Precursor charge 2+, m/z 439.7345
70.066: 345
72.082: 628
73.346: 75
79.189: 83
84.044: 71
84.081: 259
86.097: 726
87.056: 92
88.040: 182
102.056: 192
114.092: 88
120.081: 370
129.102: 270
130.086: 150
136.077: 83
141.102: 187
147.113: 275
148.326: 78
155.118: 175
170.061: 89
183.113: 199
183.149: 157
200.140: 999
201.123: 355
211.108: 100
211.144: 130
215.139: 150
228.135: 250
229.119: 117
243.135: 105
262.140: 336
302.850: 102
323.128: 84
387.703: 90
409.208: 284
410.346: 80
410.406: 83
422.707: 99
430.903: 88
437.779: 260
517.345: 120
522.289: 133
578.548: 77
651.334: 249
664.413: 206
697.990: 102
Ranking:
- NIELFDK, very high
Modified residues: none
Molecular formula: C40H63N9O13
Theoretical neutral mass: 877.4545 Da
Error: -0.1 ppm
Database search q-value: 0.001
Measured neutral mass: 877.454 Da
Residues the ladder does not order: N1-I2
Peak assignments:
70.066: 345 ?
72.082: 628 ?
73.346: 75 ?
79.189: 83 ?
84.044: 71 imm. E-H2O
84.081: 259 imm. K-NH3
86.097: 726 imm. L/I
87.056: 92 a1
88.040: 182 imm. D
102.056: 192 imm. E
114.092: 88 ?
120.081: 370 imm. F
129.102: 270 y1-H2O
130.086: 150 y1-NH3
136.077: 83 ?
141.102: 187 ?
147.113: 275 y1
148.326: 78 ?
155.118: 175 ?
170.061: 89 ?
183.113: 199 ?
183.149: 157 ?
200.140: 999 a2
201.123: 355 ?
211.108: 100 b2-NH3
211.144: 130 ?
215.139: 150 internal-IE-CO
228.135: 250 b2
229.119: 117 ?
243.135: 105 internal-IE
262.140: 336 y2
302.850: 102 ?
323.128: 84 ?
387.703: 90 ?
409.208: 284 y3
410.346: 80 ?
410.406: 83 ?
422.707: 99 ?
430.903: 88 ?
437.779: 260 ?
517.345: 120 ?
522.289: 133 y4
578.548: 77 ?
651.334: 249 y5
664.413: 206 ?
697.990: 102 ?

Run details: Sample source (organism): Mus musculus. Experimental condition: strain: NRAS-mutated mouse melanoma cells; material: cultured melanoma cells; medium: HAM F-12 with 10% fetal bovine serum; extract: anti-ARAF immunoprecipitation, on-bead tryptic digest. Proteins were cut into peptides with trypsin. Acquisition details: instrument Q Exactive HF-X, fragmentation HCD.